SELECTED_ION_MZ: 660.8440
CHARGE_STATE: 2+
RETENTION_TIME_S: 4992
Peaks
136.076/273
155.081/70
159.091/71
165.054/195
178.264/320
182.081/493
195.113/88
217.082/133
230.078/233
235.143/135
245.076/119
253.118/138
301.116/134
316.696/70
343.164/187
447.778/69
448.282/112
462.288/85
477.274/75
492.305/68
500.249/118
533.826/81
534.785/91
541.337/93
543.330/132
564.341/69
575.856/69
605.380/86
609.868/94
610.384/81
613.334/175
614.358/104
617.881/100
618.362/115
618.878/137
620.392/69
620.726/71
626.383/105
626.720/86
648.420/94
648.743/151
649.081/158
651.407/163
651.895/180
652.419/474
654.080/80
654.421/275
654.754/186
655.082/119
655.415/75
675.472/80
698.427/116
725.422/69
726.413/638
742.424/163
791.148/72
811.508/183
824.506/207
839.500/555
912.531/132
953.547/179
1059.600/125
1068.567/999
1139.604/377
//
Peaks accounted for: 182.08 [y1+ +Y], 253.12 [y2+ +A], 245.08 [b2+ +DE], 500.25 [b4+ +VR], 613.33 [b5+ +I], 726.41 [b6+ +L], 839.50 [b7+ +I], 953.55 [b8+ +N], 477.27 [b8++], 1068.57 [b9+ +D], 534.79 [b9++], 1139.60 [b10+ +A], 217.08 [a2+], 811.51 [a7+], 230.08 [ND internal], 301.12 [NDA internal], 136.08 [imm Y]
ID: DEVRILINDAY
Conf.: very high, 99%
Modified residues: none; Monoisotopic mass: 1319.6721 Da; Share of listed intensity explained: 46%; Cleavages seen: 8 of 10; Protein: Mitochondrial inner membrane m-AAA protease component AFG3L2 (AFG3L2, Q9Y4W6); Position in protein: 699-709; Neutral mass: 1319.673 Da; Order not fixed by the main ion series: D1-E2, V3-R4

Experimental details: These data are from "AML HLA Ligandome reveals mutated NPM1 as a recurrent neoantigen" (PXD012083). The sample under study is from Homo sapiens. Recorded for this sample: clinical group: acute myeloid leukemia; extract: HLA-bound peptides (immunoprecipitation). Proteolytic digestion was not part of the sample preparation. Fragmentation used: HCD.